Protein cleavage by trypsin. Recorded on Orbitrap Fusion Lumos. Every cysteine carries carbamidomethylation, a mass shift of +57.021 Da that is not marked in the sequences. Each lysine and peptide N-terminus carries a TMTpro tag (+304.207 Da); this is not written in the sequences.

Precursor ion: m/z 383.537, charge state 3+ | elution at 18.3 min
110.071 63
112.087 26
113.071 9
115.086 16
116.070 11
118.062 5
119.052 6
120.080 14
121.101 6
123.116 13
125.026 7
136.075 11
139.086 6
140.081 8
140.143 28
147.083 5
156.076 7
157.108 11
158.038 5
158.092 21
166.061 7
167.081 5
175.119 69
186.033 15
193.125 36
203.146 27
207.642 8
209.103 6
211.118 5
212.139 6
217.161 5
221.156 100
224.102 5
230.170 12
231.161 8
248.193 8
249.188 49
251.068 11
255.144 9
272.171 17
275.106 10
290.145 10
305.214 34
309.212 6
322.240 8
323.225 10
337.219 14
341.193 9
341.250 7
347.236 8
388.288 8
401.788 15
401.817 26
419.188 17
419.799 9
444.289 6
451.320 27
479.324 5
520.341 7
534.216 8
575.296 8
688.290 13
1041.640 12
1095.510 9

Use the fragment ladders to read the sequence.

Neutral precursor mass: 1147.589 Da, from m/z 383.537 at charge 3+.

y series, read from the C-terminus, starting from water plus a proton (19.018):
y1 175.119: +156.101 = R
y2 290.145: +115.026 = D
y3 419.188: +129.043 = E
y4 534.216: +115.028 = D
y6 688.290: +154.074 = a gap consistent with G + P
MH+ exceeds the last y ion by 460.31, corresponding to R with the terminal +304.21

Partial sequence: R[154.074]DEDR.

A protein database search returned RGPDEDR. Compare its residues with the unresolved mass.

154.074: GP, 154.074 by calculation
Total: 1147.591 Da calculated, 1147.589 Da from the precursor.

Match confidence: firm, 99%
Peaks accounted for: 112.087 [R-NH3 immonium]; 157.108 [y1-H2O]; 158.092 [y1-NH3]; 175.119 [y1]; 231.161 [b1 2+]; 290.145 [y2]; 305.214 [tag ion]; 419.188 [y3]; 534.216 [y4]; 688.290 [y6]